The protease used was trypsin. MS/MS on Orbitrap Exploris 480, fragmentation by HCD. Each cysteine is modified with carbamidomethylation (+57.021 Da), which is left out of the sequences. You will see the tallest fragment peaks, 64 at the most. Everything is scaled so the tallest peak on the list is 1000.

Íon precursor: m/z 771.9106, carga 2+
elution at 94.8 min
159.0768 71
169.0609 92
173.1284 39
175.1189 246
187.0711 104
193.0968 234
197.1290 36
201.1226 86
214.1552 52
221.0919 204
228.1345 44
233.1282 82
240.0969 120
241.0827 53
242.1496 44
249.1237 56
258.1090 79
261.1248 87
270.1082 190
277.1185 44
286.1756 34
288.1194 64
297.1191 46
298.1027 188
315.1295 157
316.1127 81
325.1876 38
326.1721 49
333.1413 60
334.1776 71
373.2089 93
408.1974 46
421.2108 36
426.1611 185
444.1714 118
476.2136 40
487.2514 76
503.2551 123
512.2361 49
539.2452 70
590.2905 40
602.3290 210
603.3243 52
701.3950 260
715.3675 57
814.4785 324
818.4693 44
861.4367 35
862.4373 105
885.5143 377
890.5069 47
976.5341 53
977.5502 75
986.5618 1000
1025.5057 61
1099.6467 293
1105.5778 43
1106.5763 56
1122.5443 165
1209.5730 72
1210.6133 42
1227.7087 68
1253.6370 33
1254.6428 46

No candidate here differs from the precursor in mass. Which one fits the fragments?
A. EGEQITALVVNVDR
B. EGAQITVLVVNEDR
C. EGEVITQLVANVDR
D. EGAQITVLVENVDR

Candidate A: EGEQITALVVNVDR. Matches (b and y ions) = 12 for A, 3 for B, 5 for C and 4 for D.

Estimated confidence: confident
Ions assigned: 159.0768 [a2]; 169.0609 [b2-18]; 175.1189 [y1]; 187.0711 [b2]; 214.1552 [internal QI-28]; 240.0969 [internal EQ-18]; 242.1496 [internal QI]; 258.1090 [internal EQ]; 286.1756 [internal ITA]; 288.1194 [a3]; 297.1191 [internal GEQ-18]; 298.1027 [b3-18]; 315.1295 [internal GEQ]; 316.1127 [b3]; 426.1611 [b4-18]; 444.1714 [b4]; 503.2551 [y4]; 539.2452 [b5-18]; 602.3290 [y5]; 701.3950 [y6]; 814.4785 [y7]; 885.5143 [y8]; 986.5618 [y9]; 1099.6467 [y10]; 1227.7087 [y11]